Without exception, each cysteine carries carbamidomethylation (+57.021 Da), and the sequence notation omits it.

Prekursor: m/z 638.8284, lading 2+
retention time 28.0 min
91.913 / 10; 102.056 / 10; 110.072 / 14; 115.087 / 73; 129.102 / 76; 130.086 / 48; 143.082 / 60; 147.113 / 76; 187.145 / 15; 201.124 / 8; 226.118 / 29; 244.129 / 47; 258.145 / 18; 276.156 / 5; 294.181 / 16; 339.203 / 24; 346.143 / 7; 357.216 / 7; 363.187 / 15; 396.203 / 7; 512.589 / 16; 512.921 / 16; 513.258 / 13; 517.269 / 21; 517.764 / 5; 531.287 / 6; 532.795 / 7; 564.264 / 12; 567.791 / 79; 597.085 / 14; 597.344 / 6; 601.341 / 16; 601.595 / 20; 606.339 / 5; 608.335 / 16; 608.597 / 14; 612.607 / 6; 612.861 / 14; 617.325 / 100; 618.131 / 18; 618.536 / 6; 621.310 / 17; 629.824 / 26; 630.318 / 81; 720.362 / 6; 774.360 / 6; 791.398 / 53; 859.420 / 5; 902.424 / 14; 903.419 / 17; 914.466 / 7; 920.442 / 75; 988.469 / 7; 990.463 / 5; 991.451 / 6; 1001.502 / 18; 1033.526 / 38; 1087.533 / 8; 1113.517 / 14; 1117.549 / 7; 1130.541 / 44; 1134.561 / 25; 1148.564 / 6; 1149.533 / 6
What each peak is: 147.113 (y1 +K), 276.156 (y2 +E), 363.187 (y3 +S), 564.264 (y5 +NS), 720.362 (y6 +R), 791.398 (y7 +A), 396.203 (y7(2+)), 920.442 (y8 +E), 1033.526 (y9 +L), 517.269 (y9(2+)), 567.791 (y10(2+) +T), 143.082 (b1 +[Carbamyl]-V), 244.129 (b2 +T), 357.216 (b3 +L), 914.466 (b8), 1001.502 (b9 +S), 1130.541 (b10 +E), 129.102 (y1-18), 130.086 (y1-17), 258.145 (y2-18), 902.424 (y8-18), 903.419 (y8-17), 1117.549 (y10-17), 226.118 (b2-18), 339.203 (b3-18), 1113.517 (b10-17), 115.087 (a1), 629.824 (precursor-18(2+)), 630.318 (precursor-17(2+)), 102.056 (imm. E)
ID: [Carbamyl]-VTLEARNSSEK (high, 99%)
PTMs: carbamylation on the N-terminus; Precursor mass error: +0.3 ppm; Explained intensity: 69%; Bonds covered: 9 of 10; Protein match: Coilin (COIL, P38432); Location: 264-274; Taxon: Homo sapiens

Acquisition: The biological source of the sample is Homo sapiens. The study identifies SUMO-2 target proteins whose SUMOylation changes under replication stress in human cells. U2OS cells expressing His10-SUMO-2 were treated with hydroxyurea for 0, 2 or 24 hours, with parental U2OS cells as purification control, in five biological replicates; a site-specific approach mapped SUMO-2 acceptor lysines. Experimental condition: strain: U2OS; treatment: hydroxyurea; time: 24 h; extract: His10-SUMO-2 conjugate purification (denaturing). Proteins were digested with trypsin. Peptides were fragmented with HCD.